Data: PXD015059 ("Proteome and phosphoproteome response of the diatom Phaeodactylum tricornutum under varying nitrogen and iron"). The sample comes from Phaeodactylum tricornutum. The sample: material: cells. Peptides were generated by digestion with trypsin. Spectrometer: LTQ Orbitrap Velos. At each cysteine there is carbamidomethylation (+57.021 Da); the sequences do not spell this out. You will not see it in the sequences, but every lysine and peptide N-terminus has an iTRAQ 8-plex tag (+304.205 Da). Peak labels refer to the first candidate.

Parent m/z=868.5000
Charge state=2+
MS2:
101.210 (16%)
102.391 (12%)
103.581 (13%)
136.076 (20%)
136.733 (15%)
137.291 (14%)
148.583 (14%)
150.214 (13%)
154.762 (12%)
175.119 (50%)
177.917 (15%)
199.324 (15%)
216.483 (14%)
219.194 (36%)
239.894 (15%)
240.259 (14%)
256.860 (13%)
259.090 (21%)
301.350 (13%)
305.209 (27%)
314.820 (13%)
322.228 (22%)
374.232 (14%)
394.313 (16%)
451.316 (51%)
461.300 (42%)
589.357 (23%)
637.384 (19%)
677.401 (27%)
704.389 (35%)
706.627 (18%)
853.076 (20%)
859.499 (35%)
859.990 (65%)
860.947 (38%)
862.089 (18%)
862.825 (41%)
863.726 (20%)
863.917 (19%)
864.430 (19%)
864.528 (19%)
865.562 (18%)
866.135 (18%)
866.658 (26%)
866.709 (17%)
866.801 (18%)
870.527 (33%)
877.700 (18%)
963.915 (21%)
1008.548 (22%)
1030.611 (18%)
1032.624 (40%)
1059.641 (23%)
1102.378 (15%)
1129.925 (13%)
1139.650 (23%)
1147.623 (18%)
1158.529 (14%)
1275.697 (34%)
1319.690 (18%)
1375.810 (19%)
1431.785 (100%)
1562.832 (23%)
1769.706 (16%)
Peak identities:
y1 +R: 175.119
y5: 677.401
y8 +LLE: 1032.624
y9 +D: 1147.623
y10 +Q: 1275.697
b2 +GV: 461.300
b3 +Q: 589.357
b4 +D: 704.389
parent-H2O++: 859.499
parent-NH3++: 859.990
First choice: GVQDLLEFLLER
Probability correct: 90%
Lower-ranked matches: none
Precursor mass error: +1.8 ppm | Intensity explained: 25% | Bond coverage: 5 of 11 | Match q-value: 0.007 | Protein match: G domain-containing protein (PTTT1_LOCUS27538, A0A8J9SY06) | Residues: 256-267